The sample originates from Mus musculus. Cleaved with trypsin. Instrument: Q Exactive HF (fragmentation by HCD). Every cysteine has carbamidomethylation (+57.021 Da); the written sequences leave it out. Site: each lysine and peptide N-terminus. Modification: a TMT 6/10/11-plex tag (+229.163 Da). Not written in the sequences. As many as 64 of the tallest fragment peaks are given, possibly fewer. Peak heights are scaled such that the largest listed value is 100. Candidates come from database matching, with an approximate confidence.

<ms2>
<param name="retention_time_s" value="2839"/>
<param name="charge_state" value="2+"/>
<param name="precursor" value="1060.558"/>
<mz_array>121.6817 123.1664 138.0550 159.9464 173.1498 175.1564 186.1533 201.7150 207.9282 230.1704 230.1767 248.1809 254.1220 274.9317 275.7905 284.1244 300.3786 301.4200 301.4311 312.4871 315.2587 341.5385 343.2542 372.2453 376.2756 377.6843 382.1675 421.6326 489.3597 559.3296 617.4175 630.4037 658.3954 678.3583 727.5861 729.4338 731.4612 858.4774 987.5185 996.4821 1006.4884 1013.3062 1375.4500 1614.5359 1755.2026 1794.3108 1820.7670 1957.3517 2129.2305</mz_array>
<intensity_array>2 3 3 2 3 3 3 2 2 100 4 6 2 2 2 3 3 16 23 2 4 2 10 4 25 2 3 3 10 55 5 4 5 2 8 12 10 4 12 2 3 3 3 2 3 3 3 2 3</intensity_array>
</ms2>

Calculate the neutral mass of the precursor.
A neutral mass of 2119.101 Da follows from (m/z − 1.00728) × 2.

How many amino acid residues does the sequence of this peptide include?
Its length is 14 residues.

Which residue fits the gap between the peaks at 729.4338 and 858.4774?
The interval measures 129.0436 and matches glutamate (E), residue mass 129.0426.

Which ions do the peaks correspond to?
230.17 = cleaved tag, 315.26 = a1+, 343.25 = b1+, 376.28 = y1+, 489.36 = y2+, 559.33 = b3+, 617.42 = y3+, 630.40 = a4+, 658.40 = b4+, 729.43 = b5+, 731.46 = y4+, 858.48 = b6+, 987.52 = b7+

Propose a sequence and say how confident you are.
LTDVAEECQNNQLK - near certain, 99%